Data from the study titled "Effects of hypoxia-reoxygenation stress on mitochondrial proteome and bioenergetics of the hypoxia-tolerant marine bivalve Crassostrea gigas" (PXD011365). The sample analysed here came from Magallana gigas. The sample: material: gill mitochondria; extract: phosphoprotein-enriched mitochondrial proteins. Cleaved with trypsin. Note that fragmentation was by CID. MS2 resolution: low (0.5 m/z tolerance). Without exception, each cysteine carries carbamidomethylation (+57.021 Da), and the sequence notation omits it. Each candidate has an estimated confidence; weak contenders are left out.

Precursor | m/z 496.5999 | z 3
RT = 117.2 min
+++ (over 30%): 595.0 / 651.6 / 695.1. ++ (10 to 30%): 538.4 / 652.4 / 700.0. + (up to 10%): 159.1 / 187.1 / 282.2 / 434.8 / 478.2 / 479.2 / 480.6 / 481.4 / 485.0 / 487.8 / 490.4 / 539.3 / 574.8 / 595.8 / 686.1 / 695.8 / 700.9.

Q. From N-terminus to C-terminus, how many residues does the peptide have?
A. Residue count: 12.

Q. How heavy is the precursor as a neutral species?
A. A neutral mass of 1486.778 Da follows from (m/z − 1.00728) × 3.

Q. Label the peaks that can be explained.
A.
490.4 → y3 +WER
480.6 → y7++
538.4 → y8++ +D
595.0 → y9++ +L
651.6 → y10++ +I
434.8 → y10+++
695.1 → y11++ +S
187.1 → b2 +VS
686.1 → y11-H2O++
282.2 → b3-H2O

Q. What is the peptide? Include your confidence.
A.
#1 VSILDNLDKWER, probability 0.99

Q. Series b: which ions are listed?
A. b2.

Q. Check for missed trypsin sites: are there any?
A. The chain stayed uncut after K9, which makes 1.